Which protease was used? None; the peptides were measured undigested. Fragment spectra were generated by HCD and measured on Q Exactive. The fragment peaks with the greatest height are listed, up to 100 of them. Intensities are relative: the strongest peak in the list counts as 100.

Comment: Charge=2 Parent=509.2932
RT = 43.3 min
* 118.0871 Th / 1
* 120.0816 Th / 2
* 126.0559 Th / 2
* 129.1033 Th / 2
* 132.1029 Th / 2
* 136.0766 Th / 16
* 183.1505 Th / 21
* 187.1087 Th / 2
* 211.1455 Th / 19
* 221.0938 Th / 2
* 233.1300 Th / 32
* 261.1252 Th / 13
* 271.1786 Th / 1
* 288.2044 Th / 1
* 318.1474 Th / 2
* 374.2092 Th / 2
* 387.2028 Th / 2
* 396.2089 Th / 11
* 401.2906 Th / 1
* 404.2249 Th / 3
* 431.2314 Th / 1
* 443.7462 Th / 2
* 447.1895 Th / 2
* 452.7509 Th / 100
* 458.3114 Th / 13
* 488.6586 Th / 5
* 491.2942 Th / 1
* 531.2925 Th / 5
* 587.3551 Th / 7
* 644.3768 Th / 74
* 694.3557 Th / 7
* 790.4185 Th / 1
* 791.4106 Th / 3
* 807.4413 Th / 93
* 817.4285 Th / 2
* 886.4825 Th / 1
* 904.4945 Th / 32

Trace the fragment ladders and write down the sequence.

Since the precursor at m/z 509.2932 has charge 2+, its neutral mass is 1016.572 Da.

Take water plus a proton (19.018) as the start and read the y series from the C-terminus:
y1 132.1029: +113.0851 = L/I
y2 288.2044: +156.1015 = R
y3 401.2906: +113.0862 = L/I
y4 458.3114: +57.0208 = G
y5 587.3551: +129.0437 = E
y6 644.3768: +57.0217 = G
y7 807.4413: +163.0645 = Y
y8 904.4945: +97.0532 = P
Between the last y ion and the whole peptide (MH+): 113.08 = L/I

b ions read from the N-terminal end; the starting point is a proton (1.007):
b2 211.1455: +210.1382 = a gap (could be L/I + P, in either order)
b3 374.2092: +163.0637 = Y
b4 431.2314: +57.0222 = G
b? 886.4825: +455.2511 = a stretch that the mass alone does not identify
Interval from the last b ion to the full peptide (MH+ less H2O): 113.09 = L/I

The peptide LPYGEGLRI is the match, with a theoretical mass of 1016.565 Da. The steps do not tell L from I, so the letters chosen there are not shown by the ladders.

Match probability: 0.99
Peak identities: [(132.1029, "y1"), (136.0766, "immonium Y"), (183.1505, "a2"), (211.1455, "b2"), (221.0938, "int YG"), (233.1300, "int PY-28"), (261.1252, "int PY"), (271.1786, "y2-17"), (288.2044, "y2"), (318.1474, "int PYG"), (374.2092, "b3"), (401.2906, "y3"), (404.2249, "y7(2+)"), (431.2314, "b4"), (443.7462, "b8(2+)"), (447.1895, "int PYGE"), (452.7509, "y8(2+)"), (458.3114, "y4"), (587.3551, "y5"), (644.3768, "y6"), (790.4185, "y7-17"), (807.4413, "y7"), (886.4825, "b8"), (904.4945, "y8")]